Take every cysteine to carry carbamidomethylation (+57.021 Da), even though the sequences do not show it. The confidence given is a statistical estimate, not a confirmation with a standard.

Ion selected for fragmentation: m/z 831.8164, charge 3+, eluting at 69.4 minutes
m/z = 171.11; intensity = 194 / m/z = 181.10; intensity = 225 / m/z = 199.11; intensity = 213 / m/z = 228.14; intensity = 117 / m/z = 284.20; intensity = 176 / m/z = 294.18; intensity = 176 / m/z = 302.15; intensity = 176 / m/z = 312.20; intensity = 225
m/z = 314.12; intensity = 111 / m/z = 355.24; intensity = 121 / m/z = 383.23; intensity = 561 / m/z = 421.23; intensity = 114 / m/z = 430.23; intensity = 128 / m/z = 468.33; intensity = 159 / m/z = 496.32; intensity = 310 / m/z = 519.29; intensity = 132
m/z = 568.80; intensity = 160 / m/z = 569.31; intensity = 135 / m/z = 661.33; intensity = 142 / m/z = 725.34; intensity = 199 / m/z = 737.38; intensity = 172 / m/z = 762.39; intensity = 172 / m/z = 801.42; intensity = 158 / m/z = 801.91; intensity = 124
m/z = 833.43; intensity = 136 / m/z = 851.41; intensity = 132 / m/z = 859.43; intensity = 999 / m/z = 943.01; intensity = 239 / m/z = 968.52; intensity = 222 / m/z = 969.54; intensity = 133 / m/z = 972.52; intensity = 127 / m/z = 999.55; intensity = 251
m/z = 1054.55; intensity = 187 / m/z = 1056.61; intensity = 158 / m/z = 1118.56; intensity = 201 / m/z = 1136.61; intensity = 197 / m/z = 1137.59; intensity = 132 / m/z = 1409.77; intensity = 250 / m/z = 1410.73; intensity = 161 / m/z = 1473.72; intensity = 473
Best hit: PTLAIIGLIKPLGSM(+15.99)IPTGETQAR
Estimated confidence: likely
Not ruled out: PTLAIIGLIKP(+15.99)LGSMIPTGETQAR (long shot)
Taxon: Homo sapiens
Precursor neutral mass: 2492.427 Da
What each peak is for the leading candidate: 171.11 -> a2, 181.10 -> b2-H2O, 199.11 -> b2, 284.20 -> a3, 294.18 -> b3-H2O, 312.20 -> b3, 355.24 -> a4, 383.23 -> b4, 496.32 -> b5, 661.33 -> y6, 737.38 -> y14++, 762.39 -> y7, 801.42 -> y15++, 859.43 -> y8, 943.01 -> y18++, 972.52 -> y9, 999.55 -> y19++, 1473.72 -> y14

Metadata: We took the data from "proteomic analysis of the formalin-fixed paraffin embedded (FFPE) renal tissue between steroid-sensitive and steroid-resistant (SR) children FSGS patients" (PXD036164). The analysed material came from Homo sapiens. Experimental condition: material: kidney biopsy, formalin-fixed paraffin-embedded; clinical group: focal segmental glomerulosclerosis (children). Digestion: trypsin. The peptide ions were fragmented by HCD; the mass spectrometer was Q Exactive HF.